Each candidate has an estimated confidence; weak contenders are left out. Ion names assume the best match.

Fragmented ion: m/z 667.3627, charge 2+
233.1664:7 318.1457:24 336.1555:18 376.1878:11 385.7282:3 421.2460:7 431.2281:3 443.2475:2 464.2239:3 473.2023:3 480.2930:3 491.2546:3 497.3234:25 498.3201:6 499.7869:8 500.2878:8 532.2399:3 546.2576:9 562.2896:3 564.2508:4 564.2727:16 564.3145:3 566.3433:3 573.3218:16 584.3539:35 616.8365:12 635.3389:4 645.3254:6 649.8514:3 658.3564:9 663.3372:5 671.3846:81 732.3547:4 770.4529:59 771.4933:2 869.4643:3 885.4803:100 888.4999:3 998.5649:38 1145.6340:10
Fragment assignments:
885.4803 → y8+
671.3846 → y6+
770.4529 → y7+
998.5649 → y9+
584.3539 → y5+
497.3234 → y4+
318.1457 → b3-H2O+
336.1555 → b3+
573.3218 → y10++
564.2727 → b5+
616.8365 → y11++
376.1878 → internal-FLD
1145.6340 → y10+
546.2576 → b5-H2O+
658.3564 → p-H2O++
500.2878 → y9++ isotope
499.7869 → y9++
645.3254 → b6-H2O+
663.3372 → b6+
635.3389 → a6+
732.3547 → b7-H2O+
385.7282 → y7++
431.2281 → b4-H2O+
566.3433 → y5-H2O+
480.2930 → y4-NH3+
564.3145 → y10-H2O++
443.2475 → y8++
ID: TSFLDVSSPKPR (99%)
Formula: C59H96N16O19; Precursor error: +5.3 ppm; Order taken from the database: P9-R12

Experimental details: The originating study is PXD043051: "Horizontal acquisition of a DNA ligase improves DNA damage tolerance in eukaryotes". In terms of species, the sample is from Adineta vaga. Experimental condition: material: whole animal soluble protein extract. Digestion protease: trypsin. The peptides were measured on timsTOF Pro.